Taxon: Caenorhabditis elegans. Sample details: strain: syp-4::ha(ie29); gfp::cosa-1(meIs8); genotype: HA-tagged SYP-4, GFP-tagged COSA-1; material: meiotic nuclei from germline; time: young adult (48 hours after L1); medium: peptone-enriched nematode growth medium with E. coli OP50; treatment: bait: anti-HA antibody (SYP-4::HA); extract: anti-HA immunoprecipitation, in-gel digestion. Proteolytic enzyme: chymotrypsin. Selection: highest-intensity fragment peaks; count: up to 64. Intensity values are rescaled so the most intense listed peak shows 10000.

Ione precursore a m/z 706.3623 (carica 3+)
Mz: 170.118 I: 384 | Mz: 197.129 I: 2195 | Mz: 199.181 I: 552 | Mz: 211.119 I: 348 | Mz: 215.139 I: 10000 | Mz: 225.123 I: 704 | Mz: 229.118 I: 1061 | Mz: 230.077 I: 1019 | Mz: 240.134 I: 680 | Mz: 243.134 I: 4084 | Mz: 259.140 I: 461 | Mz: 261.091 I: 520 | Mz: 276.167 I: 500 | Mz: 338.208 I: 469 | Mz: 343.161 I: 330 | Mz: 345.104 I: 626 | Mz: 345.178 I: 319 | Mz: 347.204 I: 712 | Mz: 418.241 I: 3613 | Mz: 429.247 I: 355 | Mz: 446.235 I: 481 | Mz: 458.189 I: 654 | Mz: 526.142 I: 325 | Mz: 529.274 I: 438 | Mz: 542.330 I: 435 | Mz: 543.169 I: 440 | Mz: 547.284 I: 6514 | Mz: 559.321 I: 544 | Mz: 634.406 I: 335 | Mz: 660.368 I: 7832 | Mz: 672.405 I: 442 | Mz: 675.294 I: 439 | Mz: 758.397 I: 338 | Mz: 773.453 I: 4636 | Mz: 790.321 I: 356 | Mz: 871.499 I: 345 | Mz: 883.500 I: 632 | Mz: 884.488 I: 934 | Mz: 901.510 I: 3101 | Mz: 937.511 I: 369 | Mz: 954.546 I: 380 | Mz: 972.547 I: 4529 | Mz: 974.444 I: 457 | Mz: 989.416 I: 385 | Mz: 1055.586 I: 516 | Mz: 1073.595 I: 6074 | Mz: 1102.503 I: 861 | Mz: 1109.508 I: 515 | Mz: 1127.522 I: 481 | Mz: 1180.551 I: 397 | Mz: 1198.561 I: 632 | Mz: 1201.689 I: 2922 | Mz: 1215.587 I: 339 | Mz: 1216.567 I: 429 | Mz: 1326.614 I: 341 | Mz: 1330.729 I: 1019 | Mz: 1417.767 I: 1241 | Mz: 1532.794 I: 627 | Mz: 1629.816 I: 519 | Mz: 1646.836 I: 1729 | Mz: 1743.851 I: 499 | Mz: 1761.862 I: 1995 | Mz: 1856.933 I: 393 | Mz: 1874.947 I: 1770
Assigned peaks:
276.17 → y2
347.20 → y3
418.24 → y4
547.28 → y5
660.37 → y6
773.45 → y7
901.51 → y8
972.55 → y9
1073.60 → y10
1201.69 → y11
1330.73 → y12
1417.77 → y13
1532.79 → y14
1646.84 → y15
1761.86 → y16
1874.95 → y17
243.13 → b2
1216.57 → b11
259.14 → y2-NH3
529.27 → y5-H2O
883.50 → y8-H2O
884.49 → y8-NH3
954.55 → y9-H2O
1055.59 → y10-H2O
1629.82 → y15-NH3
1743.85 → y16-H2O
1856.93 → y17-H2O
225.12 → b2-H2O
338.21 → b3-H2O
1127.52 → b10-H2O
1198.56 → b11-H2O
1326.61 → b12-H2O
215.14 → a2
229.12 → internal-LD
230.08 → internal-DN
343.16 → internal-LDN
345.10 → internal-DND
345.18 → internal-SEK
429.25 → internal-KTAQ
458.19 → internal-LDND
Leading candidate: EILDNDSEKTAQIIEAART, confident, 99%
Modified residues: none
Formula: C88H149N25O35
Theoretical neutral mass: 2116.0648 Da
Matched intensity: 86%
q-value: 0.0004
Protein: Nucleolar protein 56 (nol-56, Q21276)
Position in protein: 238-256
Taxon: Caenorhabditis elegans
Neutral mass: 2116.065 Da
Cleavage: one end was not made by the enzyme
Order taken from the database: E1-I2, R18-T19